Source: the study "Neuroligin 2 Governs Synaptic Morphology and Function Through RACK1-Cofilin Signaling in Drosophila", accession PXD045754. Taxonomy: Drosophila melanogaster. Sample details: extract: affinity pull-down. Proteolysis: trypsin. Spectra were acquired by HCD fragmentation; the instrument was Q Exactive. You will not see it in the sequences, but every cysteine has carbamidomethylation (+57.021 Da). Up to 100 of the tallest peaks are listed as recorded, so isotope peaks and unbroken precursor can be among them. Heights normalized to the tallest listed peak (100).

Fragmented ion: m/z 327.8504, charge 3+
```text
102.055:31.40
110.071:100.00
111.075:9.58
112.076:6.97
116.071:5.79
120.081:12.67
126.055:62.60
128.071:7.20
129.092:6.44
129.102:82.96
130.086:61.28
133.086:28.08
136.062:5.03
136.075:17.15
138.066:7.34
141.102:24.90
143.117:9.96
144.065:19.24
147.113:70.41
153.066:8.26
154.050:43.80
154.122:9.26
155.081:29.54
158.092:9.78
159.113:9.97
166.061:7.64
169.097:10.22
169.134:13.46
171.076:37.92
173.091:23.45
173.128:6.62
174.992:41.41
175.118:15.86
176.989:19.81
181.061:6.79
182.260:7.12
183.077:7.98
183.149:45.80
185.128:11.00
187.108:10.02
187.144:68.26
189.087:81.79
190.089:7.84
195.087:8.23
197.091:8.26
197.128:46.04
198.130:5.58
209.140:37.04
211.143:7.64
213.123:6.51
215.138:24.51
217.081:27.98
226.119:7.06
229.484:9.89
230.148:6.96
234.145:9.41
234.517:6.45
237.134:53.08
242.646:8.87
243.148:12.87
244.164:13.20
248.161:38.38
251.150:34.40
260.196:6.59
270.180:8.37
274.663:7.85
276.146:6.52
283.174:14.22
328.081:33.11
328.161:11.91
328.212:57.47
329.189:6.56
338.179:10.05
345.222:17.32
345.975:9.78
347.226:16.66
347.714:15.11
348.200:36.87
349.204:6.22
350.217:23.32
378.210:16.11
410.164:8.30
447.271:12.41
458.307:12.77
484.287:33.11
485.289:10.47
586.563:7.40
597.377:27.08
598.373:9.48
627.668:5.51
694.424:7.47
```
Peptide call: SEAPLHVTK
ID confidence: high
Modified residues: none
Chemical formula: C43H72N12O14
Calculated monoisotopic mass: 980.5291 Da
Explained intensity: 38%
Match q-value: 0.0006
From protein: Large ribosomal subunit protein uL24m (mRpL24, Q9VMY1)
Location: 139-147
Precursor neutral mass: 980.529 Da
Order taken from the database: S1-E2
Assigned peaks: imm(E) = 102.055, imm(H) = 110.071, imm(H) isotope = 111.075, y2-NH3 2+ = 116.071, y1-H2O = 129.102, y1-NH3 = 130.086, y1 = 147.113, a2 = 189.087, a2 isotope = 190.089, b2 = 217.081, y2-H2O = 230.148, y4 2+ = 242.646, y2 = 248.161, int. HVT = 338.179, y3 = 347.226, y6 2+ = 347.714, int. PLH = 348.200, int. PLH isotope = 349.204, int. LHV = 350.217, int. PLHV = 447.271, y4 = 484.287, y4 isotope = 485.289, y5 = 597.377, y6 = 694.424